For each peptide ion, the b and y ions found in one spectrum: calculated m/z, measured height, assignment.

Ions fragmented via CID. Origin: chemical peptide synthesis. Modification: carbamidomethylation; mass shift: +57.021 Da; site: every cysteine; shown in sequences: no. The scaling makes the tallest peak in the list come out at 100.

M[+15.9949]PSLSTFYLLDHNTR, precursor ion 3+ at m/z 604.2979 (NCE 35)
245.095: 16 = b2
264.138: 9 = y4++
276.167: 7 = y2
321.651: 5 = y5++
332.127: 5 = b3
378.193: 9 = y6++
390.210: 9 = y3
434.735: 14 = y7++
445.212: 2 = b4
516.267: 39 = y8++
527.268: 20 = y4
532.244: 9 = b5
589.801: 43 = y9++
633.291: 7 = b6
640.325: 27 = y10++
642.295: 34 = y5
683.841: 93 = y11++
711.342: 9 = b12++
740.383: 59 = y12++
755.379: 32 = y6
768.364: 9 = b13++
780.360: 9 = b7
783.899: 100 = y13++
818.887: 2 = b14++
832.426: 57 = y14++
868.464: 11 = y7
943.423: 9 = b8
1056.507: 5 = b9

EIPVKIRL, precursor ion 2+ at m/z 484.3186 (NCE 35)
243.134: 4 = b2
288.203: 2 = y2
363.255: 100 = y6++
401.287: 3 = y3
418.771: 9 = b7++
419.797: 28 = y7++
439.255: 1 = b4
529.382: 6 = y4
628.450: 1 = y5
725.503: 25 = y6

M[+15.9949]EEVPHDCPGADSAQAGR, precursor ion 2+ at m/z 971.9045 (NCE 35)
277.085: 1 = b2
303.178: 1 = y3
406.128: 18 = b3
431.236: 2 = y4
502.273: 3 = y5
505.196: 14 = b4
556.213: 2 = b9++
589.305: 43 = y6
671.284: 12 = y13++
677.756: 2 = b12++
704.332: 7 = y7
719.810: 96 = y14++
739.308: 7 = b6
756.790: 1 = b14++
769.344: 17 = y15++
775.369: 3 = y8
832.391: 7 = y9
833.866: 9 = y16++
854.335: 20 = b7
856.338: 2 = b16++
898.387: 1 = y17++
929.444: 53 = y10
1014.366: 13 = b8
1089.474: 45 = y11
1168.440: 2 = b10
1204.501: 24 = y12
1239.477: 4 = b11
1341.560: 9 = y13
1354.504: 23 = b12
1438.613: 100 = y14
1441.536: 1 = b13
1512.573: 2 = b14
1537.681: 2 = y15
1640.632: 2 = b15
1711.669: 3 = b16
1768.690: 1 = b17

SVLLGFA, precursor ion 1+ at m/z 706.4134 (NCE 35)
237.123: 2 = y2
300.192: 9 = b3
407.229: 13 = y4
413.276: 15 = b4
470.297: 17 = b5
520.313: 18 = y5
617.366: 100 = b6

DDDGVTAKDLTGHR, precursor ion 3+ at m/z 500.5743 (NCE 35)
175.119: 6 = y1
185.103: 10 = y3++
231.061: 11 = b2
235.627: 5 = y4++
292.169: 6 = y5++
312.178: 3 = y2
346.088: 10 = b3
349.683: 2 = y6++
369.199: 21 = y3
401.682: 1 = b8++
403.110: 9 = b4
413.730: 19 = y7++
449.249: 14 = y8++
459.196: 6 = b9++
470.247: 33 = y4
515.738: 3 = b10++
549.307: 12 = y10++
566.262: 6 = b11++
577.817: 45 = y11++
583.331: 6 = y5
594.773: 4 = b12++
603.226: 4 = b6
635.331: 100 = y12++
663.302: 3 = b13++
674.263: 3 = b7
692.844: 7 = y13++
698.358: 12 = y6
826.453: 4 = y7
917.385: 7 = b9
1030.469: 3 = b10

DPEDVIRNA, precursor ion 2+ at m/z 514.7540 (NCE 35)
204.098: 6 = y2
213.087: 6 = b2
237.145: 1 = y4++
342.130: 14 = b3
344.193: 3 = y6++
360.199: 38 = y3
408.714: 5 = y7++
413.209: 13 = b7++
457.157: 43 = b4
470.230: 100 = b8++
473.283: 44 = y4
556.225: 35 = b5
572.352: 19 = y5
669.309: 21 = b6
687.378: 27 = y6
816.421: 11 = y7
825.410: 26 = b7
939.453: 4 = b8